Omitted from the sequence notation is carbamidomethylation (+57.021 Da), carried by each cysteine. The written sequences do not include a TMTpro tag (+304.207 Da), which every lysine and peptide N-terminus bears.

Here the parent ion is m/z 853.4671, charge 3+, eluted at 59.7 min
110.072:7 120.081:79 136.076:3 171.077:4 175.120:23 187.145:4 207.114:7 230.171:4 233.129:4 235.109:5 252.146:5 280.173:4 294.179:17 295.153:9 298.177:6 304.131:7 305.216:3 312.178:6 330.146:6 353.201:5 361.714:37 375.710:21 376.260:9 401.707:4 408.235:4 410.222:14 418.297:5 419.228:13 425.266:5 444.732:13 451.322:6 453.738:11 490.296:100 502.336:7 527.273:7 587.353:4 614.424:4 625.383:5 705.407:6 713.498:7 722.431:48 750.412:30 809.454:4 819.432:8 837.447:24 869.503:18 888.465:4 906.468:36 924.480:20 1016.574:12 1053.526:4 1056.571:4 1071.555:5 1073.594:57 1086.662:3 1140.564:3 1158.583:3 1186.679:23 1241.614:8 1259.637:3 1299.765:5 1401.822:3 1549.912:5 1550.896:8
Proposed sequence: ANPYSSFSTLLGFFPSIIHR (99%)
PTMs: only the fixed ones | Theoretical neutral mass: 2557.3654 Da | Precursor error: +5.5 ppm | Matched intensity: 71% | Stretches of unproven order: A1-N2, S16-I17
Matched peaks:
- 110.072: imm. H
- 120.081: imm. F
- 136.076: imm. Y
- 175.120: y1
- 207.114: SF-CO internal
- 235.109: SF internal
- 295.153: y2-NH3
- 298.177: PSI internal
- 305.216: whole tag
- 312.178: y2
- 408.235: y3-NH3
- 425.266: y3
- 490.296: b2
- 587.353: b3
- 625.383: y5
- 705.407: y6-NH3
- 722.431: y6
- 750.412: b4
- 809.454: y14-NH3++
- 819.432: b5-H2O
- 837.447: b5
- 869.503: y7
- 906.468: b6-H2O
- 924.480: b6
- 1016.574: y8
- 1053.526: b7-H2O
- 1056.571: y9-NH3
- 1071.555: b7
- 1073.594: y9
- 1140.564: b8-H2O
- 1158.583: b8
- 1186.679: y10
- 1241.614: b9-H2O
- 1259.637: b9
- 1299.765: y11

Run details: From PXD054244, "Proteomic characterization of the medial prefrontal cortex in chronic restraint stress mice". Derived from Mus musculus. Recorded for this sample: material: medial prefrontal cortex. Proteins were digested with trypsin. These spectra were measured on Orbitrap Fusion Lumos.